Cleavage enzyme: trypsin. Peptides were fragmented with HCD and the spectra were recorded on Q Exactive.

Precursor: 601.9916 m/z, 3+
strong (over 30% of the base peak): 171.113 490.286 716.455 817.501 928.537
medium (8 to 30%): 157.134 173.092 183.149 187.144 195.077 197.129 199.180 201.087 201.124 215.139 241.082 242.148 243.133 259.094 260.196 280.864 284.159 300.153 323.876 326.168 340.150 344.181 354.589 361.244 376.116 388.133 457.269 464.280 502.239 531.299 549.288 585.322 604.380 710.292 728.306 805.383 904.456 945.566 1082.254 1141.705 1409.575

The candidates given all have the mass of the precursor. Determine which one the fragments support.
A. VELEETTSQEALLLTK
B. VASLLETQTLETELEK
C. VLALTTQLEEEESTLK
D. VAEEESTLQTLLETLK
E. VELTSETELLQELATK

Option: D; peptide: VAEEESTLQTLLETLK. A count of matched b and y ions gives 1 for A, 1 for B, 2 for C, 8 for D and 0 for E.

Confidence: 99%
Marked peaks:
y7 817.501
y6 716.455
y4 490.286
b2 171.113
y8-NH3 928.537
y3 361.244
y8 945.566
int. TL-CO 187.144
int. TL 215.139
b7-H2O 728.306
int. AE 201.087
int. EE-H2O 241.082
int. LE 243.133
y8-H2O^2+ 464.280
int. EE 259.094
y2 260.196
int. LET-H2O 326.168
int. EEE 388.133
int. AE-CO 173.092
int. TL-H2O 197.129
int. LET 344.181
b3 300.153
int. LQ 242.148